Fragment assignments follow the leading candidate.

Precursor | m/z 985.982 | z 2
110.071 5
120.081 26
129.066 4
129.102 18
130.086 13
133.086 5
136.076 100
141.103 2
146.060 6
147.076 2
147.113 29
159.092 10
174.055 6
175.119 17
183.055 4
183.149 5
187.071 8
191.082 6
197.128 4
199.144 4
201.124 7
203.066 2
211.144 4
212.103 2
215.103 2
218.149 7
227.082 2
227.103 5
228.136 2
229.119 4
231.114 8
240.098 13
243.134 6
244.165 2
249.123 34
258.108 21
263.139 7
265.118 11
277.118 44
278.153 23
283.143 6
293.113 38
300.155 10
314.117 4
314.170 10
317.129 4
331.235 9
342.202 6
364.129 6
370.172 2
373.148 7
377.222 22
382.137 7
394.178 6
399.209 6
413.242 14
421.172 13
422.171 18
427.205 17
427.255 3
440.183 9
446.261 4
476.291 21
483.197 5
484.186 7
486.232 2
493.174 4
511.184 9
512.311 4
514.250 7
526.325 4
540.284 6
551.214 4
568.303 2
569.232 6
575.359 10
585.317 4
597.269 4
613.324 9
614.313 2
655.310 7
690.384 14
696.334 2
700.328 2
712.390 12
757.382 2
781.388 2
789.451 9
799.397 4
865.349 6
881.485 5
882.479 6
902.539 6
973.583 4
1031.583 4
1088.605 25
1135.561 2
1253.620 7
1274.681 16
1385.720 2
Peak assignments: 147.113 = y1 +K, 278.153 = y2 +M, 377.222 = y3 +V, 476.291 = y4 +V, 575.359 = y5 +V, 690.384 = y6 +D, 789.451 = y7 +V, 902.539 = y8 +I, 1031.583 = y9 +E, 1088.605 = y10 +G, 1274.681 = y11 +W, 277.118 = b2 +EF, 440.183 = b3 +Y, 129.102 = y1-H2O, 130.086 = y1-NH3, 1385.720 = y12-NH3, 757.382 = y13-H2O++, 422.171 = b3-H2O, 551.214 = b4-H2O, 865.349 = b6-H2O, 249.123 = a2, 187.071 = GE internal, 199.144 = VV internal, 215.103 = VD internal, 240.098 = EQ-H2O internal, 243.134 = EI internal, 258.108 = EQ internal, 265.118 = YE-CO internal, 293.113 = YE internal, 300.155 = GEI internal, 314.170 = VDV internal, 342.202 = EIV internal, 373.148 = WGE internal, 413.242 = VDVV internal, 421.172 = YEQ internal, 427.255 = IVDV internal, 486.232 = WGEI internal, 120.081 = imm F, 136.076 = imm Y, 159.092 = imm W
Candidate: EFYEQWGEIVDVVVMK
Reliability: confident
PTMs: none; Monoisotopic mass: 1969.9496 Da; Matched intensity: 67%; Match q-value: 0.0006; Measured neutral mass: 1969.949 Da; Order not shown by the fragments: E1-F2, E4-Q5

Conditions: Species in the dataset: Spodoptera frugiperda and Trichoplusia ni. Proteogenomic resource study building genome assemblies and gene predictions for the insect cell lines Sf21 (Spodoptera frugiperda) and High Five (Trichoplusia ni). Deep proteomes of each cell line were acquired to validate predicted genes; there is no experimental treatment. Conditions of this sample: strain: Sf21; material: cells; extract: tryptic peptides, high pH reversed-phase prefractionated; method: MaxQuant Andromeda peak list, HCD FTMS. Digestion protease: trypsin. Charge deconvolution was applied to those fragments whose charge was readable.